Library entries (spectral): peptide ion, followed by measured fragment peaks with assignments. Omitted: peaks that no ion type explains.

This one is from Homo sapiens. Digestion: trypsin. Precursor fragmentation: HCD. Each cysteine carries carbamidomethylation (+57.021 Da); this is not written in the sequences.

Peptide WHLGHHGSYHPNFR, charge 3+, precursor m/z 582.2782
110.072 54 Imm-H
159.092 20 Imm-W
167.093 4 internal-GH-CO
175.119 8 y1
195.088 26 internal-GH
212.102 6 internal-PN
223.156 6 internal-HL-CO
251.150 10 internal-HL
275.125 5 internal-HH
296.151 5 a2
308.172 9 internal-HLG
322.188 5 y2
324.146 65 b2
359.172 4 internal-PNF
419.209 6 y3-NH3
436.232 5 y3
437.230 13 b3
516.257 12 y4-NH3
533.284 100 y4
557.763 8 y9^2+
670.343 19 y5
833.406 9 y6
920.440 15 y7
977.460 41 y8
1114.517 18 y9
Assignment confidence: 0.99